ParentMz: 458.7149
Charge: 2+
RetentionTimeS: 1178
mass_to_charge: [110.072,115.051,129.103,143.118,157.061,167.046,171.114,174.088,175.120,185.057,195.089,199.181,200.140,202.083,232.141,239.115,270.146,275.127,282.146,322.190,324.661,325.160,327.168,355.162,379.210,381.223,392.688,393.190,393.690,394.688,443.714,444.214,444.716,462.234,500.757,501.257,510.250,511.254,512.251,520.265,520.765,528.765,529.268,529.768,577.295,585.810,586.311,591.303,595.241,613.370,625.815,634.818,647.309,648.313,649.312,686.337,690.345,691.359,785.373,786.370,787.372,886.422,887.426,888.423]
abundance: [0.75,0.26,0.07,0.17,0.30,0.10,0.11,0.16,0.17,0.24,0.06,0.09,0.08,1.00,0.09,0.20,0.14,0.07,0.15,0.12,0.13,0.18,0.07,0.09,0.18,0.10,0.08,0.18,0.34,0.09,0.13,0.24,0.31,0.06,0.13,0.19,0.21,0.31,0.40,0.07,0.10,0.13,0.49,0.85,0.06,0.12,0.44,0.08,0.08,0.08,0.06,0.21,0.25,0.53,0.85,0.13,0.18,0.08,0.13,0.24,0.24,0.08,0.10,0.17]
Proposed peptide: TEDMVGHK (0.25); alternatively something unlisted (0.75)
Peak assignments: 686.34 [y6]; 129.10 [y1-H2O]; 110.07 [imm(H)]

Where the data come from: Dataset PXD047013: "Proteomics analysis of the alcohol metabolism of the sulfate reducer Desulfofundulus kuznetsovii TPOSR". Organism of origin: Desulfofundulus sp. TPOSR. Protease: trypsin. The peptide ions were fragmented by HCD; the mass spectrometer was Orbitrap Exploris 480.